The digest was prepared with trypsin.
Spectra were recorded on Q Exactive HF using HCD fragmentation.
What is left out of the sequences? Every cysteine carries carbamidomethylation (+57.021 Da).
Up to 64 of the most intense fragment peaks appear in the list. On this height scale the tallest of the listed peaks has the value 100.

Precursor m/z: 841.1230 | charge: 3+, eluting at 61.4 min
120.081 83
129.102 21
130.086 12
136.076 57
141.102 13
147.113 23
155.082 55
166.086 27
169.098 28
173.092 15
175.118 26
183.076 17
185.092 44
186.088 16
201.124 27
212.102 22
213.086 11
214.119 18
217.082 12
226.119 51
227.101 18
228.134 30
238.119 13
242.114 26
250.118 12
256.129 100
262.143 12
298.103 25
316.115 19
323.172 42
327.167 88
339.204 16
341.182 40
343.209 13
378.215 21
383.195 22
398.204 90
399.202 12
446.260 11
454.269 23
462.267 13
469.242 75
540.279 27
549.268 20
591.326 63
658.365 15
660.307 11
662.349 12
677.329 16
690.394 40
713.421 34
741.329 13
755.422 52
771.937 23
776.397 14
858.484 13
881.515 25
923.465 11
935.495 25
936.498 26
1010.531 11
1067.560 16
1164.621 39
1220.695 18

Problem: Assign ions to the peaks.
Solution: y1 at 175.118, y3 at 343.209, y6 at 658.365, y7 at 755.422, y7^2 at 378.215, y10 at 1010.531, y11 at 1067.560, y12 at 1164.621, b2 at 242.114, b3 at 341.182, b4 at 454.269, b5 at 591.326, b6 at 690.394, b8 at 858.484, b3-H2O at 323.172, a2 at 214.119, int. GPA at 226.119, int. PGT-H2O at 238.119, int. PGT at 256.129, int. PFPG at 399.202, F immonium at 120.081

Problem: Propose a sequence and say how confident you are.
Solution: [Acetyl]-AQVLHVPAPFPGTPGPASPPAFPAR
ID confidence: confident, 99%
Close rivals: none found

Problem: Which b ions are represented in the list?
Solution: b2, b3, b4, b5, b6 and b8.

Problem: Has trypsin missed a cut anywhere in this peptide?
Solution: The peptide contains none.